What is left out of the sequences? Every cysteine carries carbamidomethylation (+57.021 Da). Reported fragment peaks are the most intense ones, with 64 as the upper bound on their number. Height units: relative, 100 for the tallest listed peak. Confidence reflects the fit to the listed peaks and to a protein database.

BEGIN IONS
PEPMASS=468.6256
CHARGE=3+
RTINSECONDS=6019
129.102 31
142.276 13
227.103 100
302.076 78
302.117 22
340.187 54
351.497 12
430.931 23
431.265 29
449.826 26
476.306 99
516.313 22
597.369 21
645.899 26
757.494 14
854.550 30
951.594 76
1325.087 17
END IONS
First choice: IPELPPLKDILR - confident, 99%
Mods: none
Theoretical neutral mass: 1402.8548 Da
Precursor error: +0.1 ppm
Explained intensity: 71%
Cleavages seen: 7 of 11
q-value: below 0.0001
Neutral mass: 1402.855 Da
Peak assignments:
ion	m/z
y4	516.313
y6	757.494
y7	854.550
y8	951.594
y8^2+	476.306
y10^2+	597.369
y11^2+	645.899
y11^3+	430.931
b3	340.187
PE internal	227.103
y11^3+ isotope	431.265

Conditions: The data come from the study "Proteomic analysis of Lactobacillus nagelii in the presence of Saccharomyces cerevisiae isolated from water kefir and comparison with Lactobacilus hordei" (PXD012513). Experimental condition: organism: Liquorilactobacillus hordei; strain: TMW 1.1822; material: whole culture cells; treatment: none (single culture); time: 10 hour; medium: water kefir medium. Enzyme: trypsin. Fragment spectra were generated by HCD and measured on Q Exactive HF.